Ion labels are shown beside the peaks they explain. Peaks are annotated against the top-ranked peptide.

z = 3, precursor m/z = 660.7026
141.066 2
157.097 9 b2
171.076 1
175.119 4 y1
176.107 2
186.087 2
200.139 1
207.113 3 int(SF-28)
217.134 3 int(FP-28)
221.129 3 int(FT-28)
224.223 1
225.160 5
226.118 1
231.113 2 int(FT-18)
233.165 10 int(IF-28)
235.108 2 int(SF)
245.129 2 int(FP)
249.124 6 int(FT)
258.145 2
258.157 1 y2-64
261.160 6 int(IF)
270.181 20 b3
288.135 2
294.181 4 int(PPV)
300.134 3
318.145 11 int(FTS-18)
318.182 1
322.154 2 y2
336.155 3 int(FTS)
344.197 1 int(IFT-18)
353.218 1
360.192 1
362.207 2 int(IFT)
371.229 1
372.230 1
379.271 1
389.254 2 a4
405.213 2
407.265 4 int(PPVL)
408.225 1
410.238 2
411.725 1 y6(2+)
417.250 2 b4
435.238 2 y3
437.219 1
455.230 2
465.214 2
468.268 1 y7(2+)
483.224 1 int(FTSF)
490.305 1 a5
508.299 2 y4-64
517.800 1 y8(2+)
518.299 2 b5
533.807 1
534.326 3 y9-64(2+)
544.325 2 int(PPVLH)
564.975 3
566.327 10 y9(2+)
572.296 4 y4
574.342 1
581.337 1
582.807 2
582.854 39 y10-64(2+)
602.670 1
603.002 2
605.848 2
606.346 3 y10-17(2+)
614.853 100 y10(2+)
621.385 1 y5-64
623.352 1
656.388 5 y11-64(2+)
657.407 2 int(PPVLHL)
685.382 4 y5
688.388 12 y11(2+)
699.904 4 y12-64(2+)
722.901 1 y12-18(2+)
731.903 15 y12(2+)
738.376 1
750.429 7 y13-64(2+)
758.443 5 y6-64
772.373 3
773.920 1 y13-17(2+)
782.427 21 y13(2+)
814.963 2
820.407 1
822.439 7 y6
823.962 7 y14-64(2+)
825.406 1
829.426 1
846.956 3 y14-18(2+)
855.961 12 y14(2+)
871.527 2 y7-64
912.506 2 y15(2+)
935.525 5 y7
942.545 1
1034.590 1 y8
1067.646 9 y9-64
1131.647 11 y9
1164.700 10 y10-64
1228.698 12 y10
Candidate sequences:
- GVIFTSFPPVLHLHLM(+15.99)R (prob. 0.99)
Formula: C94H146N24O21S
Calculated mass: 1979.0815 Da
Explained intensity: 87%
Bonds covered: 15 of 16
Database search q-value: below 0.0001
From protein: Ubiquitin carboxyl-terminal hydrolase 7 (Usp7, Q9VYQ8)
Neutral mass: 1979.086 Da

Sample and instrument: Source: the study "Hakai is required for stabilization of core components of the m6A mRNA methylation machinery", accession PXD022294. Sample species: Drosophila melanogaster. The sample: strain: S2R+; material: cells; genotype: control knockdown (lacZ dsRNA). Digestion was done with trypsin. Precursors were fragmented using HCD; instrument: Q Exactive Plus.